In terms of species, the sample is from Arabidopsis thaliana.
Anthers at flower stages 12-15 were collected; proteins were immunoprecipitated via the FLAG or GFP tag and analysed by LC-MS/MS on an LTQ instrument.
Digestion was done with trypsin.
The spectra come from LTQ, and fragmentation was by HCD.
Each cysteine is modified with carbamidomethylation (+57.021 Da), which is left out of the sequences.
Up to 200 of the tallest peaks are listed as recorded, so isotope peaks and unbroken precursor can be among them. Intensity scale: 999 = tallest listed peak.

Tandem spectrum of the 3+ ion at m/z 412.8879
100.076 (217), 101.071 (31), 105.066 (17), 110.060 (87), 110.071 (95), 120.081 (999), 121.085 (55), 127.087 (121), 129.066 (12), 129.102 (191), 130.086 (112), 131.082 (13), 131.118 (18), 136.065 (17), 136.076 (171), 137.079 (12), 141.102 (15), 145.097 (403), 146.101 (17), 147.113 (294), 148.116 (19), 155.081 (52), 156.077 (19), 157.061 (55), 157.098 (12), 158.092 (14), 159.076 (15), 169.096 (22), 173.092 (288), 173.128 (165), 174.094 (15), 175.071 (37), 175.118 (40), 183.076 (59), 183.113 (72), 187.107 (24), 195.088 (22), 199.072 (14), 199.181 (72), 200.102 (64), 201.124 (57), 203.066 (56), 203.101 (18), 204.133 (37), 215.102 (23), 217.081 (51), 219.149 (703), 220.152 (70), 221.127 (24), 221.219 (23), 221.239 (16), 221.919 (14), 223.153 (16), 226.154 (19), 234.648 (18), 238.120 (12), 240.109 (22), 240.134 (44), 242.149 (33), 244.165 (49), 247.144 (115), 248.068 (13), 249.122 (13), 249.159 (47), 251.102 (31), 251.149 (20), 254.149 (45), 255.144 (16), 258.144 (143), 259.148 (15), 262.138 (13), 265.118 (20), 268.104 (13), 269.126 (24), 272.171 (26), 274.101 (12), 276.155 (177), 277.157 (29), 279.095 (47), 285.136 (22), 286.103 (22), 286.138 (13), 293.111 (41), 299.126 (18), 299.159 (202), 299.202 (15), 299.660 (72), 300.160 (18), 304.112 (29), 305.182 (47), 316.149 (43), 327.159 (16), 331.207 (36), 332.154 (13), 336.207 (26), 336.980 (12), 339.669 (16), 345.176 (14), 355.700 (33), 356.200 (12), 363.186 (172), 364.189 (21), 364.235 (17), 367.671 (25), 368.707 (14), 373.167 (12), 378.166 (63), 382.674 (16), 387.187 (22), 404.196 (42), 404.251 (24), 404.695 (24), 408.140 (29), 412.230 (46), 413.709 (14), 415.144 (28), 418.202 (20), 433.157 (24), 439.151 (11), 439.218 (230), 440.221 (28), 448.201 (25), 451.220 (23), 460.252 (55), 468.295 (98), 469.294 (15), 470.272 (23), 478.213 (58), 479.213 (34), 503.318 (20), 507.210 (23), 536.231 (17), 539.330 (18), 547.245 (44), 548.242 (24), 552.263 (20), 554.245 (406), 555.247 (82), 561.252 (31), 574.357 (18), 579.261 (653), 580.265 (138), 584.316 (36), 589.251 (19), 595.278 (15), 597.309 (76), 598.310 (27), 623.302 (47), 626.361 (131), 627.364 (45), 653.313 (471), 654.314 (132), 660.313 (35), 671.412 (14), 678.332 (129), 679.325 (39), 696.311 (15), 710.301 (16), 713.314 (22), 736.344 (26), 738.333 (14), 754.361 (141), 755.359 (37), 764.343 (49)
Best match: FHGHSPAVVTGK (confidence 95%)
Chemical formula: C56H85N17O15; Monoisotopic mass: 1235.6411 Da; Precursor error: +0.6 ppm; Intensity explained: 19%
Fragment ions:
immonium H: 110.071
immonium F: 120.081
immonium F 13C: 121.085
y1-H2O: 129.102
y1-NH3: 130.086
y1: 147.113
y1 13C: 148.116
y2-NH3: 187.107
y2: 204.133
b4++: 240.109
b2: 285.136
y3: 305.182
b6++: 332.154
y7++: 336.207
b7++: 367.671
y4: 404.251
y5: 503.318
y6: 574.357
y7: 671.412